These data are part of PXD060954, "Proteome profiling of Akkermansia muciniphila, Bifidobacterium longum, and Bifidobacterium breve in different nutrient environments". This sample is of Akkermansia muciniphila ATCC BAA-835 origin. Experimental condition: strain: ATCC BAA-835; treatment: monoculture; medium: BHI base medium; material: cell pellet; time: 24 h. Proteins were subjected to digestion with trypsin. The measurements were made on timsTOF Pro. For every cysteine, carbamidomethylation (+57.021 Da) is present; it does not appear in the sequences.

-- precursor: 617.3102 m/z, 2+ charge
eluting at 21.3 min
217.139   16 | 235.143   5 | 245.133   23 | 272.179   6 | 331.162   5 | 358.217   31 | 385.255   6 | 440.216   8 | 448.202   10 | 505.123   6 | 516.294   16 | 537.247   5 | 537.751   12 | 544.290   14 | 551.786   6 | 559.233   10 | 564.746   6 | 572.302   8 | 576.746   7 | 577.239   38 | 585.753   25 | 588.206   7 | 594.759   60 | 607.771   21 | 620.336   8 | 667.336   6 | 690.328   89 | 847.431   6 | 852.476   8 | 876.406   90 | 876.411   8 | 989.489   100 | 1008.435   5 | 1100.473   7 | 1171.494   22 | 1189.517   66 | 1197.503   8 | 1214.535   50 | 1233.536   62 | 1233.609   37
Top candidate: MILWLEEN[Deamidated]GK [90%]
PTMs: deamidation on N8
Monoisotopic mass: 1232.6111 Da
Backbone bonds with an ion: 6 of 9
Species: Akkermansia muciniphila
Neutral mass: 1232.606 Da
Peak annotations:
* 989.489 = y8
* 690.328 = y6
* 577.239 = y5
* 1233.609 = precursor
* 358.217 = b3
* 245.133 = b2
* 217.139 = a2
* 544.290 = b4
* 448.202 = y4
* 559.233 = y5-H2O
* 876.411 = y7
* 551.786 = y9^2